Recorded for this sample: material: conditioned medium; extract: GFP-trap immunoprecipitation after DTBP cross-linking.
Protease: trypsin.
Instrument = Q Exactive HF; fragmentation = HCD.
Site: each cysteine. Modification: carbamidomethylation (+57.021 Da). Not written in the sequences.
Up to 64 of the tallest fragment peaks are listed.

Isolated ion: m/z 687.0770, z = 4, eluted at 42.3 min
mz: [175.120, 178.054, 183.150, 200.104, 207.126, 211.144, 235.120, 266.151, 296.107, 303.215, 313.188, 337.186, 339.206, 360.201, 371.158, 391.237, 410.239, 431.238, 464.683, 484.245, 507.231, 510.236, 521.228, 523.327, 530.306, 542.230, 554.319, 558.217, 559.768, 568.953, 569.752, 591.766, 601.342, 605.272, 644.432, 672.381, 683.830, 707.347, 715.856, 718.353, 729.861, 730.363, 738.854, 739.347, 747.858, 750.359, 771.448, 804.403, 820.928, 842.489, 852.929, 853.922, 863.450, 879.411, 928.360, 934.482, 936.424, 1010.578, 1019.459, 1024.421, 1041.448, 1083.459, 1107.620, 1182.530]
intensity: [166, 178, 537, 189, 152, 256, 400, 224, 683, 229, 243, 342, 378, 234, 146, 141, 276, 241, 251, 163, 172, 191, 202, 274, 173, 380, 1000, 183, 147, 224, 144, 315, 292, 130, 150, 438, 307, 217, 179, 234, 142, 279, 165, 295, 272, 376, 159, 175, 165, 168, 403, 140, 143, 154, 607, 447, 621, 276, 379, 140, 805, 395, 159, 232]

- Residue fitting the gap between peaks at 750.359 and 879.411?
  Observed 129.052, residue mass 129.043, matched to glutamate (E).

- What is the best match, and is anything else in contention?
  CYPHPGSELPLQALVM[Oxidation]GEGTCEKR
How sure: firm, 99%

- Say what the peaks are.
  175.120 y1, 183.150 internal LP-CO, 200.104 internal QA, 207.126 internal PH-CO, 211.144 internal LP, 235.120 internal PH, 296.107 a2, 303.215 y2, 313.188 internal LQA, 339.206 internal PLQ, 371.158 internal PGSE, 410.239 internal PLQA, 464.683 b8++, 484.245 internal PGSEL, 510.236 y9-CH4SO++, 521.228 b9++, 523.327 internal PLQAL, 542.230 y9++, 558.217 b4, 559.768 y10-CH4SO++, 568.953 y15+++, 569.752 b10++, 591.766 y10++, 605.272 internal PHPGSE, 683.830 y12++, 715.856 y13-CH4SO++, 738.854 y13-H2O++, 739.347 y13-NH3++, 747.858 y13++, 750.359 y6, 804.403 y14++, 820.928 y15-CH4SO++, 852.929 y15++, 879.411 y7, 928.360 b8, 936.424 y8, 1019.459 y9-CH4SO, 1041.448 b9, 1083.459 y9, 1182.530 y10

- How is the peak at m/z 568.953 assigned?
  For m/z 568.953, the assignment is y15+++: the last 15 residues (PLQALVMGEGTCEKR), charge 3+.

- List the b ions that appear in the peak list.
  b4, b8, b9 and b10.

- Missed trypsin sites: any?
  1, C-terminal to K23.

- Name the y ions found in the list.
  y1, y2, y6, y7, y8, y9, y10, y12, y13, y14 and y15.